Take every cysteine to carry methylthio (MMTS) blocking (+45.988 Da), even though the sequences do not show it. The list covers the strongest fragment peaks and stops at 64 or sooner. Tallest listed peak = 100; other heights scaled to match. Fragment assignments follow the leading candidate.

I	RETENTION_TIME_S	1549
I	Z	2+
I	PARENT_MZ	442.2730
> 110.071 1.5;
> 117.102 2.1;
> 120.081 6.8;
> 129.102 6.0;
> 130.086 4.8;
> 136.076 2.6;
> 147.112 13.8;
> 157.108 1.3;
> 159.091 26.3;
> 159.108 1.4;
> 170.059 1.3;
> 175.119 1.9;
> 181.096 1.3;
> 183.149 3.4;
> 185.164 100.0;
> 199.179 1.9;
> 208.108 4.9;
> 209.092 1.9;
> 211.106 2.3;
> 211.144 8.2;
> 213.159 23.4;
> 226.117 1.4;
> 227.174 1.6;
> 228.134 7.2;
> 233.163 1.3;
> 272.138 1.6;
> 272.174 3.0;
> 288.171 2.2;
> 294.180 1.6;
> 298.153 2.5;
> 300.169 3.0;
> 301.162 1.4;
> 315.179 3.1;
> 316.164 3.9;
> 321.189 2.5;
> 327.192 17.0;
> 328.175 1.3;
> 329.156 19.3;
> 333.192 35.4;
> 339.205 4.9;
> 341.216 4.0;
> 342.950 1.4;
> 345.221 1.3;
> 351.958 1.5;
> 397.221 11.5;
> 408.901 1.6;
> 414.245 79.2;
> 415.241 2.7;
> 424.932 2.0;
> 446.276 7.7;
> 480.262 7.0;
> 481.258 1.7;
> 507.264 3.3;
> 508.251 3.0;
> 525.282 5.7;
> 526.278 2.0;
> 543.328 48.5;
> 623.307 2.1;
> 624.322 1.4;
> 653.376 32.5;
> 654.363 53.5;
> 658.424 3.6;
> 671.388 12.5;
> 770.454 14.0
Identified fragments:
147.112 → y(1)
333.192 → y(2)
446.276 → y(3)
543.328 → y(4)
671.388 → y(5)
770.454 → y(6)
213.159 → b(2)
341.216 → b(3)
129.102 → y(1)-H2O
130.086 → y(1)-NH3
315.179 → y(2)-H2O
316.164 → y(2)-NH3
654.363 → y(5)-NH3
185.164 → a(2)
183.149 → int(PL-CO)
211.144 → int(PL)
226.117 → int(QP)
228.134 → int(VQ)
272.174 → int(LW-CO)
300.169 → int(LW)
339.205 → int(QPL)
397.221 → int(PLW)
525.282 → int(QPLW)
159.091 → imm(W)
Ranked matches:
1) LVQPLWK (prob. 99%)
Modifications: none
Molecular formula: C44H70N10O9
Precursor mass error: -1.4 ppm
Cleavages seen: 6 of 6
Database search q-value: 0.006
Source protein: LINE-1 retrotransposable element ORF2 protein (O00370)
Precursor neutral mass: 882.531 Da

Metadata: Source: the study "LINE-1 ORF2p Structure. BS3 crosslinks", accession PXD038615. Organism of origin: Homo sapiens. Purified recombinant human LINE-1 ORF2p was cross-linked with the reagent BS3 to obtain distance restraints for structural modelling. Full-length ORF2p was cross-linked at different BS3 amounts or times. Sample details: material: purified full-length ORF2p protein; treatment: BS3 cross-linker. Digested with trypsin. The fragmentation method was HCD, and the measurements were made on Orbitrap Exploris 480.